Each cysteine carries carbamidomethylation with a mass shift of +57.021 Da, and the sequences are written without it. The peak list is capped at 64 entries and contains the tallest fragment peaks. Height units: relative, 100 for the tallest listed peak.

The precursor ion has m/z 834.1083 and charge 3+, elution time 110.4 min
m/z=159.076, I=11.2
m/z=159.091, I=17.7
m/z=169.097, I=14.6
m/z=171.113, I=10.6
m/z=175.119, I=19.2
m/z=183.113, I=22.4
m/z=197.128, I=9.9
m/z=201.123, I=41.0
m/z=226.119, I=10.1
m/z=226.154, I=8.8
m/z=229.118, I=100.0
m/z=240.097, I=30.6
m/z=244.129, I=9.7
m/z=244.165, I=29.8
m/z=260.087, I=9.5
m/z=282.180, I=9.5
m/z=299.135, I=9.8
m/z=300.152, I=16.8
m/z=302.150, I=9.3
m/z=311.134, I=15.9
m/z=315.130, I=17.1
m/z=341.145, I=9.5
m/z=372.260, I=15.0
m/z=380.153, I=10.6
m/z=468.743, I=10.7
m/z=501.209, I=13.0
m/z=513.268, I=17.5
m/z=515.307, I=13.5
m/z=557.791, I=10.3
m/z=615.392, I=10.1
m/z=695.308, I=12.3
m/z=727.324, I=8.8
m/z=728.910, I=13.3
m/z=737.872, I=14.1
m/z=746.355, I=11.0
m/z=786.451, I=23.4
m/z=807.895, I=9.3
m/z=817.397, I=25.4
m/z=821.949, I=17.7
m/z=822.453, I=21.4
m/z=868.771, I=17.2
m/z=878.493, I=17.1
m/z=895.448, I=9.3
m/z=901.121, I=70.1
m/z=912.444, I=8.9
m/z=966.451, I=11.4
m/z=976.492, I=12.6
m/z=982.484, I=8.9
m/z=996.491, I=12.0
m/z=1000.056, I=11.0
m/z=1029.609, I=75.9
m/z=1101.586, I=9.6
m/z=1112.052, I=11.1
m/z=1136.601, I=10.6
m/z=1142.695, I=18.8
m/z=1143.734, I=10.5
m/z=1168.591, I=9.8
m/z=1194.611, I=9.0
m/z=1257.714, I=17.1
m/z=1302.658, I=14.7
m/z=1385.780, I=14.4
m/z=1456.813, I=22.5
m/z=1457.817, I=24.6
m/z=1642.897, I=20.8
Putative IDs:
- LDASDGSVIWAQDLPGFIKDKPK - 0.99
Monoisotopic mass: 2499.3009 Da | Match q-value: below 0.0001 | Protein match: PQQ enzyme repeat family protein (SPO2329, Q5LR03) | Protein positions: 332-354 | Order not shown by the fragments: L1-D2, S4-D5, G6-V8, P15-D20, P22-K23
Interpreted peaks: 159.076 int(AS), 159.091 imm(W), 201.123 a2+, 226.154 y2-H2O+, 229.118 b2+, 244.129 int(KD), 244.165 y2+, 260.087 int(SDG), 300.152 b3+, 302.150 int(PGF), 315.130 int(AQD), 372.260 y3+, 501.209 int(WAQD), 515.307 y9++, 727.324 b8-H2O+, 728.910 y13++, 821.949 y14++, 822.453 y14++ isotope, 878.493 y15++, 1000.056 y18++, 1029.609 y9+, 1136.601 y21++, 1142.695 y10+, 1168.591 b22-H2O++, 1257.714 y11+, 1385.780 y12+, 1456.813 y13+, 1457.817 y13+ isotope, 1642.897 y14+

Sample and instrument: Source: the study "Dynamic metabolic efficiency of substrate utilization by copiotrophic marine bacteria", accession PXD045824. Species listed for the study: Alteromonas macleodii and Ruegeria pomeroyi DSS-3. Sample conditions: strain: DSS-3; material: cells; medium: glucose + acetate. Proteins were subjected to digestion with trypsin. Source instrument: Orbitrap Fusion.